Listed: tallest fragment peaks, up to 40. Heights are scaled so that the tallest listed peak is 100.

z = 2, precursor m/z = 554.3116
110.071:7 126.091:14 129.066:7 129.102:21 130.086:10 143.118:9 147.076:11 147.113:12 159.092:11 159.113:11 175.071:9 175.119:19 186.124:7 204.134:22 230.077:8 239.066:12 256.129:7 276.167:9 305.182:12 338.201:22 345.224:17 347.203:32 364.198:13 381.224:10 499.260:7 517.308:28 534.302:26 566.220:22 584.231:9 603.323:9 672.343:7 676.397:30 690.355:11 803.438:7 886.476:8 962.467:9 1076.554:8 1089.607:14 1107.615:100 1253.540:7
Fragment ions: 110.071 H immonium, 129.102 y(1)-H2O, 130.086 y(1)-NH3, 147.113 y(1), 364.198 b(3), 517.308 y(4), 1107.615 prec
Potential peptides:
- [Acetyl]-HLALNLQEK | 40%
- PHAVSEGLLGK | 10%
- anything else | 50%

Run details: The sample was sourced from Homo sapiens. Sample details: strain: HEK293T; material: cell lysate pulldown; extract: neutravidin affinity pulldown. Digest: trypsin. Instrument | Orbitrap Exploris 480. The peak lists were processed by MaxQuant, which moves fragments of known charge to their 1+ m/z.